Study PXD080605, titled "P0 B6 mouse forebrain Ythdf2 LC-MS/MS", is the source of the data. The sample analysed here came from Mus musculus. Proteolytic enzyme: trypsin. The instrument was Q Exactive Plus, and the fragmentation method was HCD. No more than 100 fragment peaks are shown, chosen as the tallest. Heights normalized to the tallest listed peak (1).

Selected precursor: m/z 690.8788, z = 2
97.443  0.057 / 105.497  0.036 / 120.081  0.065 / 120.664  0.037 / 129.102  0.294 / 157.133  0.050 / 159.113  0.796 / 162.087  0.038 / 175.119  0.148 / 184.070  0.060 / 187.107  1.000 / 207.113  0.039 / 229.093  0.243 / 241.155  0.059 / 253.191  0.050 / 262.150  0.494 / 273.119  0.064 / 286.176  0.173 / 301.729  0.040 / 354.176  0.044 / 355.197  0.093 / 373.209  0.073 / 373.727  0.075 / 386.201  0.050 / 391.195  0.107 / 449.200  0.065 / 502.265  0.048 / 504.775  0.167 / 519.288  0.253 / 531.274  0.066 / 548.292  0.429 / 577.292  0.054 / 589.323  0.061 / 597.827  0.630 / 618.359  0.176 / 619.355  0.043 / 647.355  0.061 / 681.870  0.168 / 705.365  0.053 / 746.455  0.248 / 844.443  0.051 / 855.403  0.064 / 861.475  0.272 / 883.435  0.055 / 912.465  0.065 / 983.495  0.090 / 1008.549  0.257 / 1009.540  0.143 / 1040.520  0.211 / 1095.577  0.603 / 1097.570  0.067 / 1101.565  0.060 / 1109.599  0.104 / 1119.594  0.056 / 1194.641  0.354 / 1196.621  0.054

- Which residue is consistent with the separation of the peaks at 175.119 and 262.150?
  The spacing comes out at 87.031. That corresponds to serine (S), residue mass 87.032.

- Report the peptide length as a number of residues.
  Residues: 12.

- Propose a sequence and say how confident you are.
  SVVSFDKVKESR
Probability: 0.99

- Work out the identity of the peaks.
  175.119  y1
262.150  y2
391.195  y3
519.288  y4
618.359  y5
746.455  y6
373.727  y6++
861.475  y7
1008.549  y8
504.775  y8++
1095.577  y9
548.292  y9++
1194.641  y10
597.827  y10++
647.355  y11++
187.107  b2
286.176  b3
373.209  b4
1119.594  b10
589.323  y10-NH3++
355.197  b4-H2O
502.265  b5-H2O
844.443  b8-H2O
159.113  a2
681.870  precursor-H2O++
449.200  int(VSFD)
120.081  imm F

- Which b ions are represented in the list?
  b2, b3, b4 and b10.

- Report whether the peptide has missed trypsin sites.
  2 found, after K7 and K9.